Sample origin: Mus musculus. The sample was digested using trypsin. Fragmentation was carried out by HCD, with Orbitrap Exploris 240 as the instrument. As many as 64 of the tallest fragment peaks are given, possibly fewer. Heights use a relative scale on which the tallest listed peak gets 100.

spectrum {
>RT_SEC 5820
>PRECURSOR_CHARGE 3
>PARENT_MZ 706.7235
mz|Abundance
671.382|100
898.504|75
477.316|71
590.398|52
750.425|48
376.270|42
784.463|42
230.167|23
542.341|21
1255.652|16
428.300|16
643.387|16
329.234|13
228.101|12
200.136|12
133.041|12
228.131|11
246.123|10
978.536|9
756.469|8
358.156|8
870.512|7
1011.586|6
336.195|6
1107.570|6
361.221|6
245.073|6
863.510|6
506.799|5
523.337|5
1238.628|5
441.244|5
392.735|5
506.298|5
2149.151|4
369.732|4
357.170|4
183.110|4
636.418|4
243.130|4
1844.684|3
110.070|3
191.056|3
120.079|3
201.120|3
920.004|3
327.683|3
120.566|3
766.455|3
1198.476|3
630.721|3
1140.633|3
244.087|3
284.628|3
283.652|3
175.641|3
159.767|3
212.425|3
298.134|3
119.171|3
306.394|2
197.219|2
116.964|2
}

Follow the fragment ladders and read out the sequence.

The neutral mass is 2117.149 Da for the 3+ precursor at m/z 706.7235.

Here is the y series, read from the C-terminus and starting from water plus a proton (19.018):
y1 376.270: +357.252 = K(+229.16)
y2 477.316: +101.046 = T
y3 590.398: +113.082 = L/I
y4 750.425: +160.027 = C(+57.02)
y5 863.510: +113.085 = L/I
y6 978.536: +115.026 = D
y7 1107.570: +129.034 = E
Final y -> MH+: 1010.59 = a gap that this step does not resolve

b ladder, starting at 1.007 for a proton, read from the N-terminus:
b1 329.234: +328.227 = V with the terminal +229.16
b2 428.300: +99.066 = V
b3 542.341: +114.041 = N
b4 671.382: +129.041 = E
b5 784.463: +113.081 = L/I
b6 898.504: +114.041 = N
b7 1011.586: +113.082 = L/I
b8 1140.633: +129.047 = E
b9 1255.652: +115.019 = D

The peptide [TMT6plex]-VVNEINIEDLC[Carbamidomethyl]LTK[TMT6plex] is the match, with a theoretical mass of 2117.181 Da. These steps cannot tell L from I.

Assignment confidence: 99%
Peak annotations: {"376.270": "y1+", "477.316": "y2+", "590.398": "y3+", "750.425": "y4+", "863.510": "y5+", "978.536": "y6+", "1107.570": "y7+", "329.234": "b1+", "428.300": "b2+", "542.341": "b3+", "671.382": "b4+", "784.463": "b5+", "898.504": "b6+", "1011.586": "b7+", "1140.633": "b8+", "1255.652": "b9+", "766.455": "b5-H2O+", "1238.628": "b9-NH3+", "643.387": "a4+", "756.469": "a5+", "870.512": "a6+", "200.136": "IN-CO internal", "228.131": "IN internal", "243.130": "EI internal", "244.087": "NE internal", "245.073": "ED internal", "357.170": "NEI internal", "358.156": "IED internal", "133.041": "C(cam) immonium", "230.167": "whole tag"}